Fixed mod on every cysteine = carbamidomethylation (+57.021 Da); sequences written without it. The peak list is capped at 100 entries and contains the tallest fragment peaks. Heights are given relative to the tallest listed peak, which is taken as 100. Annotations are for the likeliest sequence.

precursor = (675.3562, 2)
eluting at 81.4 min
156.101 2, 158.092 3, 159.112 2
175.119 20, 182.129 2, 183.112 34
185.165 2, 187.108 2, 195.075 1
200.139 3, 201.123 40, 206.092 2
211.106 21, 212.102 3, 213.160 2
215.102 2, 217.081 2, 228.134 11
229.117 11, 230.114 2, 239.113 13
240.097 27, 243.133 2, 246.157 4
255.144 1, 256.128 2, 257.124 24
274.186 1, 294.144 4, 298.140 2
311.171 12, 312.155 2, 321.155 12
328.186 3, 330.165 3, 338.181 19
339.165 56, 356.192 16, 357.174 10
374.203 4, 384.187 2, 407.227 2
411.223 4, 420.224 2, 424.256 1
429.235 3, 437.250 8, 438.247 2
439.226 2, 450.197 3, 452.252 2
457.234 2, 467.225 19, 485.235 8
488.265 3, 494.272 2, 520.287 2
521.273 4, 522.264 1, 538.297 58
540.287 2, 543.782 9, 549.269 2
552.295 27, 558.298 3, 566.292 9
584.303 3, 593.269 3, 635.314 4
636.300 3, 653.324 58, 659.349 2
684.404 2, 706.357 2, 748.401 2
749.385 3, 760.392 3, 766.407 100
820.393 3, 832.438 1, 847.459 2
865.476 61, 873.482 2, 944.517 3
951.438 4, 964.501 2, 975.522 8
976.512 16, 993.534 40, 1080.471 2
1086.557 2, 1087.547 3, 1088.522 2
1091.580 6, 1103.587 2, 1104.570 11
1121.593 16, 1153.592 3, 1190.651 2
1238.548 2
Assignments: 766.407 is y6 | 865.476 is y7 | 653.324 is y5 | 538.297 is y4 | 339.165 is b3-H2O | 201.123 is a2 | 993.534 is y8 | 552.295 is y9-H2O++ | 257.124 is internal-QQ | 211.106 is b2-H2O | 175.119 is y1 | 467.225 is b4-H2O | 338.181 is y2 | 976.512 is y8-NH3 | 1121.593 is y9 | 356.192 is internal-VQQ | 321.155 is y2-NH3 | 228.134 is internal-VQ | 229.117 is b2 | 1104.570 is y9-NH3 | 357.174 is b3 | 566.292 is b5-H2O | 485.235 is b4 | 437.250 is y3 | 975.522 is y8-H2O | 521.273 is y4-NH3 | 635.314 is y5-H2O | 636.300 is y5-NH3 | 330.165 is internal-IDT | 584.303 is b5 | 749.385 is y6-NH3 | 488.265 is y8-H2O++ | 200.139 is internal-VQ-CO | 158.092 is y1-NH3 | 328.186 is internal-VID | 429.235 is internal-VIDT | 748.401 is y6-H2O | 1103.587 is y9-H2O | 185.165 is internal-VI-CO | 312.155 is internal-IDT-H2O | 847.459 is y7-H2O | 420.224 is y3-NH3 | 217.081 is internal-DT | 213.160 is internal-VI | 520.287 is y4-H2O
Ranking:
  EVQQVIDTVYR: 99%
Calculated monoisotopic mass: 1348.6987 Da
Precursor mass error: -0.6 ppm
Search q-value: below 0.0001
Protein match: DNA-directed RNA polymerase subunit beta' (rpoC, Q5LMQ6)
Protein positions: 601-611
Organism: Ruegeria pomeroyi
Measured neutral mass: 1348.698 Da
Probably co-isolated: VSDGGVAGGHVFALTTGASAPR [z=3] - 187.108 is b2 | 558.298 is y6 | 659.349 is y7 | 760.392 is y8 | 873.482 is y9 | 944.517 is y10 | 1091.580 is y11 | 1190.651 is y12

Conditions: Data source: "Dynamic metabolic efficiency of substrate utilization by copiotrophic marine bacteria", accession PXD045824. The study's record names Alteromonas macleodii and Ruegeria pomeroyi DSS-3. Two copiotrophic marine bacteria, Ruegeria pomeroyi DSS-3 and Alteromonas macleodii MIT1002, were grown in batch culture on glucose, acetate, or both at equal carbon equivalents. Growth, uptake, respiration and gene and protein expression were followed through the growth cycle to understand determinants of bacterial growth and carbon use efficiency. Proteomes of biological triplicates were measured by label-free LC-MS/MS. Conditions of this sample: strain: DSS-3; material: cells; medium: acetate. Protein digestion was performed with trypsin. The mass spectrometer was Orbitrap Fusion.